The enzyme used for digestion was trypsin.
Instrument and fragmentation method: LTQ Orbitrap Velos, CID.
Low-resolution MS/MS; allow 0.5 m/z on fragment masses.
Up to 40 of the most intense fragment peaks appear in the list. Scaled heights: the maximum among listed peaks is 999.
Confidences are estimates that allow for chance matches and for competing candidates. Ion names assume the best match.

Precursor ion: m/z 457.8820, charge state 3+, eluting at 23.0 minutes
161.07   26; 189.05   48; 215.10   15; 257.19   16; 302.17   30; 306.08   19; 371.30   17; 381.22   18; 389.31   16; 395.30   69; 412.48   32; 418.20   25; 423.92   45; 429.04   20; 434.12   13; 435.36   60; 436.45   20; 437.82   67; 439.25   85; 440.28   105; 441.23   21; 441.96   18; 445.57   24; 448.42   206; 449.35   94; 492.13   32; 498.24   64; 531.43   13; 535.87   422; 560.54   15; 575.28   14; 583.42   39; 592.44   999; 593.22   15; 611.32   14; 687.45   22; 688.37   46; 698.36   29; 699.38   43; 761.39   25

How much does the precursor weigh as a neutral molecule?
Subtract 1.00728 from the m/z and multiply the result by 3: 1370.624 Da.

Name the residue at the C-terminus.
It is lysine (K).

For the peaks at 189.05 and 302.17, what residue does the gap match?
The interval measures 113.12 and matches leucine or isoleucine (L/I), residue mass 113.08.

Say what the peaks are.
498.24  y4
535.87  y9++
592.44  y10++
439.25  y11+++
189.05  b2
302.17  b3
761.39  b7
437.82  b8++
583.42  y10-H2O++
161.07  a2

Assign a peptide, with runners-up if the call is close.
  GMISDKEIGM[Oxidation]M[Oxidation]K [99%]

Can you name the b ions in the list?
b2, b3, b7 and b8.

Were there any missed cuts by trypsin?
Yes, 1; the enzyme did not cut after K6.

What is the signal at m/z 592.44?
m/z 592.44 represents y10++, namely the last 10 residues (ISDKEIGMMK), charge 2+.